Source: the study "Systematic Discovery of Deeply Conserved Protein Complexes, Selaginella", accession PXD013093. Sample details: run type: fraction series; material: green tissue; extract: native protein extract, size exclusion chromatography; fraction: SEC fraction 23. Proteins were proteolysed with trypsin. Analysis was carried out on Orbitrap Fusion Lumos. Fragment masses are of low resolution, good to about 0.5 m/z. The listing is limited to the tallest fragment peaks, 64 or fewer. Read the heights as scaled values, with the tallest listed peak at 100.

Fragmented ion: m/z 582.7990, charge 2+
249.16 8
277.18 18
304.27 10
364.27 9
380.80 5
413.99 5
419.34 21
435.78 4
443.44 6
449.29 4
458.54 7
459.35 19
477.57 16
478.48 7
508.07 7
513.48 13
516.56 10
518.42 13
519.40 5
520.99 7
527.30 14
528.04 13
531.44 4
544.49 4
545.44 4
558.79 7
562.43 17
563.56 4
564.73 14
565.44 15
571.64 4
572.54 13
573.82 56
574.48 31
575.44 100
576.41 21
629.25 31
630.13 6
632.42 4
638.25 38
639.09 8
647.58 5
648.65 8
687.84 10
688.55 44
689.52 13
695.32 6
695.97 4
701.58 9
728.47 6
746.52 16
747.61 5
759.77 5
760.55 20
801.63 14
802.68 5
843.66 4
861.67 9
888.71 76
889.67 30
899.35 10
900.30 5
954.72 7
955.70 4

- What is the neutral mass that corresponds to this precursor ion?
  It comes to 1163.583 Da, via (m/z − 1.00728) × 2.

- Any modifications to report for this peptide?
  No modifications to list.

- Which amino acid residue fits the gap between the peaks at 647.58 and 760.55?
  gap=112.97; residue=leucine or isoleucine (L/I); residue mass=113.08

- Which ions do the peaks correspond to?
  304.27 is y2 | 518.42 is y4 | 688.55 is y6 | 888.71 is y8 | 277.18 is b2 | 647.58 is b6 | 760.55 is b7 | 861.67 is b8 | 459.35 is b4-H2O | 843.66 is b8-H2O | 249.16 is a2 | 449.29 is a4 | 573.82 is p-H2O++ | 519.40 is y4 iso1 | 689.52 is y6 iso1 | 889.67 is y8 iso1

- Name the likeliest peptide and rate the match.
  FEEAVAITER, 99%

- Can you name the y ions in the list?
  y2, y4, y6 and y8.

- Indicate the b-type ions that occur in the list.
  b2, b6, b7 and b8.